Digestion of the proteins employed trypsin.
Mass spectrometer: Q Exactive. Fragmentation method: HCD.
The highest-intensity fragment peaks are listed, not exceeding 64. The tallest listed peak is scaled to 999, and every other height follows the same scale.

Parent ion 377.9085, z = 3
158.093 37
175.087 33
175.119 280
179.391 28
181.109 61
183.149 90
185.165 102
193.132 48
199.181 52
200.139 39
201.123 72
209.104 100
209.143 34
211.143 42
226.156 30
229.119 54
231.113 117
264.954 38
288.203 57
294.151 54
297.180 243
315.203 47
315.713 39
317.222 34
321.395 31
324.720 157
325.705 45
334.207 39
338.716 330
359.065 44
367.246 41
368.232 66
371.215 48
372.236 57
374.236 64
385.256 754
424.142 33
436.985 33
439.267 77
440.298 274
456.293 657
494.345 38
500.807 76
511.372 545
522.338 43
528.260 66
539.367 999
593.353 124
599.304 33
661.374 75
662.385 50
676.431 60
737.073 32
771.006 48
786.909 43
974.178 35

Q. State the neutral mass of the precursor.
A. Using (m/z − 1.00728) × 3, the mass is 1130.704 Da.

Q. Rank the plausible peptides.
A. RLLGVHAPIR (confident)

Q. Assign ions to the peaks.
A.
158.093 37 y1-NH3
175.087 33 ?
175.119 280 y1
179.391 28 ?
181.109 61 internal HA-CO
183.149 90 internal PI-CO
185.165 102 ?
193.132 48 y3^2
199.181 52 ?
200.139 39 ?
201.123 72 ?
209.104 100 internal HA
209.143 34 ?
211.143 42 internal PI
226.156 30 ?
229.119 54 ?
231.113 117 ?
264.954 38 ?
288.203 57 y2
294.151 54 ?
297.180 243 y5^2
315.203 47 ?
315.713 39 ?
317.222 34 ?
321.395 31 ?
324.720 157 ?
325.705 45 ?
334.207 39 ?
338.716 330 b6^2
359.065 44 ?
367.246 41 y3-H2O
368.232 66 y3-NH3
371.215 48 ?
372.236 57 parent-NH3^3
374.236 64 b7^2
385.256 754 y3
424.142 33 ?
436.985 33 ?
439.267 77 y4-NH3
440.298 274 b4
456.293 657 y4
494.345 38 ?
500.807 76 ?
511.372 545 a5
522.338 43 b5-NH3
528.260 66 ?
539.367 999 b5
593.353 124 y5
599.304 33 ?
661.374 75 ?
662.385 50 ?
676.431 60 b6
737.073 32 ?
771.006 48 ?
786.909 43 ?
974.178 35 ?

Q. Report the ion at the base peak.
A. m/z 539.367: b5, the first 5 residues (RLLGV), charge 1+.

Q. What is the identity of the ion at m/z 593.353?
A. The m/z 593.353 peak is y5, meaning the last 5 residues (HAPIR), charge 1+.

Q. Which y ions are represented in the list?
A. y1, y2, y3, y4 and y5.

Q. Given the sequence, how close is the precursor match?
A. Compared with the calculated m/z (377.9085), the error amounts to 0.0 ppm.